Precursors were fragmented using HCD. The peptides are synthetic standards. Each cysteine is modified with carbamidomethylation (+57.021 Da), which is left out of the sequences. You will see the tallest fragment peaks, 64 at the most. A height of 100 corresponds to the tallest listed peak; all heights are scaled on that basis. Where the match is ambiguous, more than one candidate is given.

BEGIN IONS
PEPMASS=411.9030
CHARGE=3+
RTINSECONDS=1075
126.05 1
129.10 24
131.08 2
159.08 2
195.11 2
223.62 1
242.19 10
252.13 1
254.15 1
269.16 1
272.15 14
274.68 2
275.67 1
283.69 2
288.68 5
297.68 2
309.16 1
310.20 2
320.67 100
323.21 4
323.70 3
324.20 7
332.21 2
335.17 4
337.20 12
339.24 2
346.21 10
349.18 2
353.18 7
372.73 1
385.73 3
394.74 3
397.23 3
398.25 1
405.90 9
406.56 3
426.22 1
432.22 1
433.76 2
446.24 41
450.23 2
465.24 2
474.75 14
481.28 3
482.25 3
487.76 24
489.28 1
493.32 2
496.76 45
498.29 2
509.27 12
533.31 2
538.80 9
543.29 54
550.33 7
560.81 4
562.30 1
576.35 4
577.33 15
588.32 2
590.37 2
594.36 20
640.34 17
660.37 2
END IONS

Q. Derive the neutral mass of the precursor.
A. 1232.687 Da, which is the difference m/z − 1.00728 multiplied by 3.

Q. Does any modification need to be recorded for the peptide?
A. No reportable modification.

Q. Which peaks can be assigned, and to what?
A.
m/z 349.18: y(3)
m/z 446.24: y(4)
m/z 223.62: y(4)++
m/z 543.29: y(5)
m/z 272.15: y(5)++
m/z 640.34: y(6)
m/z 320.67: y(6)++
m/z 496.76: y(10)++
m/z 560.81: y(11)++
m/z 242.19: b(2)
m/z 339.24: b(3)
m/z 493.32: b(5)
m/z 594.36: b(6)
m/z 297.68: b(6)++
m/z 346.21: b(7)++
m/z 394.74: b(8)++
m/z 487.76: y(10)-H2O++
m/z 576.35: b(6)-H2O
m/z 577.33: b(6)-NH3
m/z 288.68: b(6)-H2O++
m/z 337.20: b(7)-H2O++
m/z 385.73: b(8)-H2O++
m/z 405.90: precursor-H2O+++
m/z 131.08: internal GT-CO
m/z 159.08: internal GT
m/z 195.11: internal PP
m/z 252.13: internal PPG
m/z 323.21: internal KPP
m/z 353.18: internal PPGT
m/z 450.23: internal PPGTP

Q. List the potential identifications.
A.
1. LKPPGTPPPSSR (high)

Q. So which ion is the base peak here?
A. m/z 320.67 is assigned as y(6)++, that is, the last 6 residues (PPPSSR), charge 2+.

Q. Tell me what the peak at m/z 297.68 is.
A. The annotation at m/z 297.68 is b(6)++, which stands for the first 6 residues (LKPPGT), charge 2+.

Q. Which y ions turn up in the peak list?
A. y3, y4, y5, y6, y10 and y11.

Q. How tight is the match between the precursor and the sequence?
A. m/z (calc) = 411.9032; error = -0.4 ppm.